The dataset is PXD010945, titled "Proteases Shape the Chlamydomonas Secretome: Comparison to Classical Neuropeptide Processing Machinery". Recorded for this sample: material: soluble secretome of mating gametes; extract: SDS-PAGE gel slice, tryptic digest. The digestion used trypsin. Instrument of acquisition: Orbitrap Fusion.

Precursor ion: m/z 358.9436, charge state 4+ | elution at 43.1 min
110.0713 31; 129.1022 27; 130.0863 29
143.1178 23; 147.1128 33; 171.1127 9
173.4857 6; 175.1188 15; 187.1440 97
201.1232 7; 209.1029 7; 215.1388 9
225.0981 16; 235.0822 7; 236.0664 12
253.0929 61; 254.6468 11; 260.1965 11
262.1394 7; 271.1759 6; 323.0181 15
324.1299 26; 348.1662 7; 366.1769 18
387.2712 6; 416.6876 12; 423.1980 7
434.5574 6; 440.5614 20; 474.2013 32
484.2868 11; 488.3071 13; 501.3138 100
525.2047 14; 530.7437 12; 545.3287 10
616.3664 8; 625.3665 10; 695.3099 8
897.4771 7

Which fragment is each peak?
187.1440: y3 2+ | 147.1128: y1 | 110.0713: imm. H | 130.0863: y1-NH3 | 129.1022: y1-H2O | 324.1299: internal DHA | 440.5614: y12 3+ | 366.1769: b3 | 488.3071: y4 | 530.7437: b10 2+ | 260.1965: y2 | 625.3665: y5 | 423.1980: internal DHAV | 897.4771: y8 | 348.1662: b3-H2O | 201.1232: a2

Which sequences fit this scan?
#1 LDHAVGNTHDLIK [99%]

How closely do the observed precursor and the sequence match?
With a calculated m/z of 358.9440, the error comes to -1.2 ppm.

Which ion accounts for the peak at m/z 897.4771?
The ion y8 accounts for m/z 897.4771: the last 8 residues (GNTHDLIK), charge 1+.

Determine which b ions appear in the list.
b3 and b10.

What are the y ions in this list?
y1, y2, y3, y4, y5, y8 and y12.